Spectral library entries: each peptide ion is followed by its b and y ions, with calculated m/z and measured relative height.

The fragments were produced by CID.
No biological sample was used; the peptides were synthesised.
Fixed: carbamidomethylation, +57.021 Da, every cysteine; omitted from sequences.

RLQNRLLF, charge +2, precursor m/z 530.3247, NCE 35
166.086/6 (y1)
270.192/8 (b2)
279.170/9 (y2)
334.701/49 (b5++)
391.243/37 (b6++)
395.732/3 (y6++)
398.251/16 (b3)
447.785/100 (b7++)
452.274/3 (y7++)
512.294/30 (b4)
548.355/5 (y4)
662.398/6 (y5)
668.395/9 (b5)
790.457/13 (y6)
903.541/29 (y7)

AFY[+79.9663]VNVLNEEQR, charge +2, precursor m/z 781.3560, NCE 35
303.178/11 (y2)
432.220/14 (y3)
462.142/44 (b3)
561.211/58 (b4)
672.303/12 (y10++)
675.254/96 (b5)
745.837/11 (y11++)
774.322/25 (b6)
788.390/100 (y6)
887.406/61 (b7)
1001.449/73 (b8)
1100.569/31 (y9)
1130.492/9 (b9)
1259.534/5 (b10)
1343.599/7 (y10)
1387.593/5 (b11)

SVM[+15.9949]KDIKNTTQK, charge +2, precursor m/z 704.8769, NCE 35
275.171/12 (y2)
334.143/17 (b3)
376.219/15 (y3)
462.238/10 (b4)
466.747/2 (b8++)
477.267/20 (y4)
538.309/29 (y9++)
567.795/3 (b10++)
577.265/46 (b5)
591.310/81 (y5)
611.827/95 (y10++)
631.824/39 (b11++)
661.361/8 (y11++)
690.349/51 (b6)
719.405/49 (y6)
818.444/17 (b7)
832.489/54 (y7)
932.487/7 (b8)
947.516/100 (y8)
1033.535/10 (b9)
1075.611/37 (y9)
1134.582/15 (b10)
1222.646/7 (y10)
1262.641/7 (b11)

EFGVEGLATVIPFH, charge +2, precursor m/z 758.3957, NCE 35
303.145/5 (y2)
334.140/2 (b3)
400.198/100 (y3)
433.208/5 (b4)
513.282/75 (y4)
562.251/6 (b5)
612.350/15 (y5)
619.272/2 (b6)
620.340/1 (y12++)
693.874/1 (y13++)
713.398/45 (y6)
732.356/15 (b7)
784.435/50 (y7)
803.393/18 (b8)
897.519/7 (y8)
904.441/9 (b9)
954.541/40 (y9)
1003.509/28 (b10)
1083.583/36 (y10)
1116.594/52 (b11)
1182.652/2 (y11)
1239.673/7 (y12)
1360.715/1 (b13)

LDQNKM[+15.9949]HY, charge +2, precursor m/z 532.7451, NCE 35
182.081/8 (y1)
229.118/7 (b2)
319.140/22 (y2)
357.177/6 (b3)
418.690/77 (y6++)
442.208/100 (b7++)
466.175/16 (y3)
471.220/8 (b4)
476.203/47 (y7++)
594.270/7 (y4)
599.315/6 (b5)
708.313/23 (y5)
746.350/11 (b6)
836.372/5 (y6)
883.409/10 (b7)

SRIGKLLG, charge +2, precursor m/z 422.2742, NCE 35
189.123/21 (y2)
244.140/6 (b2)
302.207/3 (y3)
328.216/31 (b6++)
357.224/4 (b3)
384.758/100 (b7++)
414.246/12 (b4)
487.324/1 (y5)
542.341/44 (b5)
600.408/4 (y6)
655.425/44 (b6)